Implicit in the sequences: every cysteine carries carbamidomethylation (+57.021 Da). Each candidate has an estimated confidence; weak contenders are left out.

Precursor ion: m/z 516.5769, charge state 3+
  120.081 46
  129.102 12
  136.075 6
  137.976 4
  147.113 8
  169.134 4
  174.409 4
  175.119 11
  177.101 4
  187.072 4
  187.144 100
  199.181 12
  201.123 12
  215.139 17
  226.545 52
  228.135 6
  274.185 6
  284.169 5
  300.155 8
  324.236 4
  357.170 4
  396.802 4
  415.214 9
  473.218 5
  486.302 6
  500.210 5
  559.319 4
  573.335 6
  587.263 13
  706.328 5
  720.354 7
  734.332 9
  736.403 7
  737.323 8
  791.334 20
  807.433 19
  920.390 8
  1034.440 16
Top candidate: TLADINEGFGDMHK (confidence 0.99)
Measured neutral mass: 1546.709 Da; Residues whose order the peaks leave open: T1-L2, A3-I5, E7-G8, G10-D11
Explained peaks: 147.113 is y1, 284.169 is y2, 415.214 is y3, 587.263 is y5, 734.332 is y6, 920.390 is y8, 1034.440 is y9, 215.139 is b2, 129.102 is y1-H2O, 187.144 is a2, 187.072 is internal AD, 228.135 is internal IN, 300.155 is internal LAD, 120.081 is F immonium
Probably mixed in: LLAYSPTLR, charge 2, m/z 517.31; its peaks: 175.119 is y1, 486.302 is y4, 573.335 is y5, 736.403 is y6, 807.433 is y7

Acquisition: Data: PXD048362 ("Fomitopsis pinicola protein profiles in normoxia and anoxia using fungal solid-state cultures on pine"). Origin (species): Fomitopsis pinicola. Peptides were produced with trypsin as the protease. Spectra from Orbitrap Exploris 480.